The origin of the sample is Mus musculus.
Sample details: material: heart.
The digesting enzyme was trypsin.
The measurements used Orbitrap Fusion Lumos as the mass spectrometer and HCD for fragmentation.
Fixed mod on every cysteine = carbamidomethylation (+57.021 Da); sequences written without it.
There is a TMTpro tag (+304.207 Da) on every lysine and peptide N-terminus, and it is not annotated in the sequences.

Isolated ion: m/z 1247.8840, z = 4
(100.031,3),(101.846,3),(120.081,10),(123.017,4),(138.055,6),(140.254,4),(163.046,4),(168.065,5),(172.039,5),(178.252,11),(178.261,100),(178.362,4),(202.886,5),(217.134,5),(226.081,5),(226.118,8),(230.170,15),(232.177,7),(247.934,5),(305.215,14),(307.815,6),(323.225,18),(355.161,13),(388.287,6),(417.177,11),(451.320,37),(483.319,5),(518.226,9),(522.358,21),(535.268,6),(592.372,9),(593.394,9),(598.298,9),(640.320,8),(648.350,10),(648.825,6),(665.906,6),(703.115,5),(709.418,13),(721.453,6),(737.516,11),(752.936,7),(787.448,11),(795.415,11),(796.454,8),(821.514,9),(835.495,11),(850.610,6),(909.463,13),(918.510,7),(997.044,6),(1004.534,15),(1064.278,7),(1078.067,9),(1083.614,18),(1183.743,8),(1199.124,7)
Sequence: KIFGEFSSSPFGDFQNVFDQPQEYIM(ox)ELTFNQAAK
Match confidence: very strong, 99%
Alternative assignments: none in contention
PTMs: oxidation on M26
Intensity explained: 46%
From protein: DnaJ homolog subfamily A member 3, mitochondrial (Dnaja3, Q99M87)
Order not shown by the fragments: F3-E5, P10-F11, G12-D13, Q15-N16, V17-L28, T29-F30
Annotation:
mz,ion
120.081,F immonium
305.215,cleaved tag
355.161,internal PQE
417.177,internal PFGD
451.320,y1
518.226,internal PQEY
522.358,y2
592.372,b5 2+
593.394,y3
665.906,b6 2+
709.418,b7 2+
721.453,y4
737.516,b1
752.936,b8 2+
787.448,b9-H2O 2+
796.454,b9 2+
835.495,y5
850.610,b2
918.510,b11 2+
1004.534,b13 2+
1078.067,b14 2+
1083.614,y7
1183.743,b5
1199.124,b16 2+